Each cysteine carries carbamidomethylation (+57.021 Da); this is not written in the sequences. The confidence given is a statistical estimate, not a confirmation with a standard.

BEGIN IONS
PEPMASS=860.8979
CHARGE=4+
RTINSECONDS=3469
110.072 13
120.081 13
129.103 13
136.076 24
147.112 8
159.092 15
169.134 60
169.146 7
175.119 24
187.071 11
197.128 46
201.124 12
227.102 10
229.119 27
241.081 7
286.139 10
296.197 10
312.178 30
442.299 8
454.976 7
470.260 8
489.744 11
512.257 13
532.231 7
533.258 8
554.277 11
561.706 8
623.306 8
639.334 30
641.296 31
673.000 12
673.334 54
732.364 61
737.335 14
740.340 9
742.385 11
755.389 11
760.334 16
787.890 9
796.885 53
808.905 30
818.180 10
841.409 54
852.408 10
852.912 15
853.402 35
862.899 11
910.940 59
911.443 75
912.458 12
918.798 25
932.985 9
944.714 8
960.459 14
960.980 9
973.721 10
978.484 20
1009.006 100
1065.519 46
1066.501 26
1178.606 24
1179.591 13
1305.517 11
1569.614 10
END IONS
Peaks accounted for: 175.119 y1, 312.178 y2, 512.257 y4, 641.296 y5, 841.409 y7, 978.484 y8, 489.744 y8^2, 1065.519 y9, 533.258 y9^2, 1178.606 y10, 639.334 y11^2, 732.364 y13^2, 796.885 y14^2, 910.940 y16^2, 960.459 y17^2, 1009.006 y18^2, 673.000 y18^3, 787.890 y14-H2O^2, 852.408 y15-H2O^2, 169.134 int. PV-CO, 187.071 int. GE, 197.128 int. PV, 201.124 int. LS, 229.119 int. VE, 286.139 int. N(+0.98)GL, 296.197 int. PVV, 110.072 H immonium, 852.912 y15-H2O^2 M+1, 911.443 y16^2 M+1
Assignment: (+43.01)-NGEEGCHQN(+0.98)GLALPVVEEGEVLSHSLEAEHR
How sure: 50%
Runners-up: (+43.01)-N(+0.98)GEEGCHQNGLALPVVEEGEVLSHSLEAEHR 30%; (+43.01)-NGEEGCHQ(+0.98)NGLALPVVEEGEVLSHSLEAEHR 5%
The fragments leave the site open.
Protein: Vasculin-like protein 1 (GPBP1L1, Q9HC44)
Position in protein: 360-390
Measured neutral mass: 3439.562 Da

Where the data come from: In terms of species, the sample is from Homo sapiens. MS2 fragmentation method: HCD.